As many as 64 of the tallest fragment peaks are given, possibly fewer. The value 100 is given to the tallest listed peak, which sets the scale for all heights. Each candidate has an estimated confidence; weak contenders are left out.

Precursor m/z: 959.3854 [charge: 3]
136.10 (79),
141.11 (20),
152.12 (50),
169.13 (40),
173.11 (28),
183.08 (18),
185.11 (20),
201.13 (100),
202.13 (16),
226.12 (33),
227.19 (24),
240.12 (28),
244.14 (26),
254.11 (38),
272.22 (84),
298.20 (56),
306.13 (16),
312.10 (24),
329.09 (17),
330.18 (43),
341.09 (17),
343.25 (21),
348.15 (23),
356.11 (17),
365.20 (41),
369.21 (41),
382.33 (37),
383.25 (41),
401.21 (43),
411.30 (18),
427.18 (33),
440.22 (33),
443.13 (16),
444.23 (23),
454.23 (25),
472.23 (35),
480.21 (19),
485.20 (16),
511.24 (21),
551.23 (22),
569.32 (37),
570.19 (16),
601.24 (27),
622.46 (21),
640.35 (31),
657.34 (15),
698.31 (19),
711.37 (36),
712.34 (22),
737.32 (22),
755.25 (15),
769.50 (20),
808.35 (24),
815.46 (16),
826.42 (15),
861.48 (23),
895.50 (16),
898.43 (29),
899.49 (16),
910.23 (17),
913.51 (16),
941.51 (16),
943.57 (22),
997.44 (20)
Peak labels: 411.30 y3 +S[+79.9663]PK | 427.18 y7++ | 941.51 y19++ | 201.13 b2 +EA | 272.22 b3 +A | 401.21 b4 +E | 472.23 b5 +A | 601.24 b6 +E | 698.31 b7 +P | 898.43 b9 +AE | 226.12 y2-H2O | 480.21 y4-H2O | 755.25 y7-H3PO4 | 826.42 y8-H3PO4 | 183.08 b2-H2O | 254.11 b3-H2O | 454.23 b5-H2O | 173.11 a2 | 444.23 a5 | 244.14 y2 or a3 | 769.50 b16++ or b8 | 899.49 b9 13C
First choice: EAAEAEPAEPSSPAAEAEGASAS[+79.9663]STSS[+79.9663]PK
Probability correct: 60%
Alternative assignments: EAAEAEPAEPSSPAAEAEGASASSTS[+79.9663]S[+79.9663]PK - 5%; EAAEAEPAEPSSPAAEAEGAS[+79.9663]ASSTSS[+79.9663]PK - 5%; EAAEAEPAEPSSPAAEAEGASASS[+79.9663]TSS[+79.9663]PK - 5%

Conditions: Derived from Mus musculus. MS/MS acquired on Orbitrap Fusion Lumos. Fragment m/z values are accurate only to about 0.5.